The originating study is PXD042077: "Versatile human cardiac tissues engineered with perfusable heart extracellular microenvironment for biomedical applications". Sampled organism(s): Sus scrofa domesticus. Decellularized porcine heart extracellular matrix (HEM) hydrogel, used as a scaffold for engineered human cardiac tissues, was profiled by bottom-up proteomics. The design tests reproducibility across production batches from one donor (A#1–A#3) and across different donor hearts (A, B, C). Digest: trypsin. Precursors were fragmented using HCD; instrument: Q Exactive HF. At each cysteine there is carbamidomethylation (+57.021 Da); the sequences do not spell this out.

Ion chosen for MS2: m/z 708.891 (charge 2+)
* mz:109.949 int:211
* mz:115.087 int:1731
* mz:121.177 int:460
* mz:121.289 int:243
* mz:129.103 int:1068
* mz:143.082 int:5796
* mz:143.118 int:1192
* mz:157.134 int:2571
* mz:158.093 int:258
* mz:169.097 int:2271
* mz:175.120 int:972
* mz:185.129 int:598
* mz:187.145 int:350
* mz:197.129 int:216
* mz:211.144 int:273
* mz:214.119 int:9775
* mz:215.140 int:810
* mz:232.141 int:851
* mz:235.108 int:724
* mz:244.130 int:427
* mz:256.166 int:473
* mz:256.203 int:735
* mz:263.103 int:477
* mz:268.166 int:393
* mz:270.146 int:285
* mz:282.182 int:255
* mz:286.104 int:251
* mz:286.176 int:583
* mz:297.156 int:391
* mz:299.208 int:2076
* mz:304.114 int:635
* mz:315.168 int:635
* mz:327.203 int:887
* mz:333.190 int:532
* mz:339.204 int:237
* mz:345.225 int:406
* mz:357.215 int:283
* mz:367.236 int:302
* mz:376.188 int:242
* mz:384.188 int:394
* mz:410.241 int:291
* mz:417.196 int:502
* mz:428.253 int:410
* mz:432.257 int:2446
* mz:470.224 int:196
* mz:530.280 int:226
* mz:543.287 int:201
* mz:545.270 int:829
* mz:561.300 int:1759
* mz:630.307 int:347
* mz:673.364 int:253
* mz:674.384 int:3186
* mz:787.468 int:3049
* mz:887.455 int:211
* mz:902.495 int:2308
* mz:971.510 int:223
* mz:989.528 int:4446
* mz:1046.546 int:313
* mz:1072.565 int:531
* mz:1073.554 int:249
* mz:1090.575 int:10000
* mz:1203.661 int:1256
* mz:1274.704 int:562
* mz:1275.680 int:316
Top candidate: AAAITSDILESLGR (99%)
Mods: none; Explained intensity: 81%; Observed mass: 1415.767 Da
Annotation: 175.120: y1; 232.141: y2; 345.225: y3; 432.257: y4; 561.300: y5; 674.384: y6; 787.468: y7; 902.495: y8; 989.528: y9; 1090.575: y10; 1203.661: y11; 1274.704: y12; 143.082: b2; 214.119: b3; 327.203: b4; 428.253: b5; 630.307: b7; 158.093: y1-17; 543.287: y5-18; 971.510: y9-18; 1073.554: y10-17; 410.241: b5-18; 115.087: a2; 299.208: a4; 157.134: int(AI-28); 185.129: int(AI); 187.145: int(IT-28); 197.129: int(IT-18); 215.140: int(IT); 256.166: int(AAI); 268.166: int(AIT-18); 286.104: int(TSD-18); 286.176: int(AIT); 304.114: int(TSD); 357.215: int(AAIT); 417.196: int(ITSD)